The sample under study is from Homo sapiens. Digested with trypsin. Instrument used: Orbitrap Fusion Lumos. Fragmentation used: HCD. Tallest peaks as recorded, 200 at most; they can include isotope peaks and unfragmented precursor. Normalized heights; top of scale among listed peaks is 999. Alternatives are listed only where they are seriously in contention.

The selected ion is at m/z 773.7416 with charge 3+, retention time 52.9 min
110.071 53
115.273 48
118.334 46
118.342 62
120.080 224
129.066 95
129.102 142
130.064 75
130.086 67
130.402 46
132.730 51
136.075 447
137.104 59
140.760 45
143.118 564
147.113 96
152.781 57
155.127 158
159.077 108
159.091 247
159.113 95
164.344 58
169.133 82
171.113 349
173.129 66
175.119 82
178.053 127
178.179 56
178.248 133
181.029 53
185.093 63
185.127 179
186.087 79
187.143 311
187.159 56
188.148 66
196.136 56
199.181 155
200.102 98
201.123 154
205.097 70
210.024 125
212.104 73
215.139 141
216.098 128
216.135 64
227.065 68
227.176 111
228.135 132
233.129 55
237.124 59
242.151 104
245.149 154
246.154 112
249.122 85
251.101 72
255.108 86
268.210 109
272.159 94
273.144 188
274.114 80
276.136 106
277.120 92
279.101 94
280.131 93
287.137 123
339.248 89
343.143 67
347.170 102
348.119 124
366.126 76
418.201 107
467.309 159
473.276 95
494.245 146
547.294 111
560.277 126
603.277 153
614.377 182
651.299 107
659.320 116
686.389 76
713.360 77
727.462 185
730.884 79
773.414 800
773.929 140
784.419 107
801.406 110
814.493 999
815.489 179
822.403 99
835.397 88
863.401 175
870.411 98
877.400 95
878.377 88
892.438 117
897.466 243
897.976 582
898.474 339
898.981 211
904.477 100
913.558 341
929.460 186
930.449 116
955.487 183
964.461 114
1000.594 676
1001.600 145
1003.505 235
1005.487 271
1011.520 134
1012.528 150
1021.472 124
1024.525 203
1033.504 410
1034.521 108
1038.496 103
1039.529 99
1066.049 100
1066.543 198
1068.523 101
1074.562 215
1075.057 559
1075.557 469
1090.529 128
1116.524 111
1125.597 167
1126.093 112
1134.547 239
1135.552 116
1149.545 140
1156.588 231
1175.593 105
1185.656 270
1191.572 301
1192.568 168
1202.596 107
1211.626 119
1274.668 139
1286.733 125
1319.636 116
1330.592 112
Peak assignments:
mz,ion
155.127,y1 +K[+8.0142]
268.210,y2 +L
339.248,y3 +A
467.309,y4 +Q
614.377,y5 +F
727.462,y6 +L
814.493,y7 +S
913.558,y8 +V
1000.594,y9 +S
1185.656,y11 +GQ
1286.733,y12 +T
1024.525,y18^2
1075.057,y19^2 +T
171.113,b2 +AV
272.159,b3 +T
1033.504,b9
1134.547,b10 +T
1191.572,b11 +G
1319.636,b12 +Q
1066.049,y19-H2O^2
1066.543,y19-NH3^2
1116.524,b10-H2O
651.299,b12-H2O^2
143.118,a2
159.077,internal-TG
173.129,internal-VT-CO
185.127,internal-AL
186.087,internal-GQ
200.102,internal-QA
201.123,internal-VT
216.098,internal-QS
276.136,internal-FQ
287.137,internal-TGQ
347.170,internal-FQA
120.080,Imm-F
136.075,Imm-Y
1001.600,y9+i
1075.557,y19^2+i
1135.552,b10+i
1192.568,b11+i
Top candidate: AVTGYR[+10.0083]DPYTGQSVSLFQALK[+8.0142]
Estimated confidence: near certain, 99%
Formula: C92[13C]12H161N21[15N]6O32
Theoretical neutral mass: 2318.2026 Da
Error: +0.2 ppm
Explained intensity: 42%
Bond coverage: 14 of 20
Observed mass: 2318.203 Da
Order not fixed by the main ion series: A1-V2, G4-Y9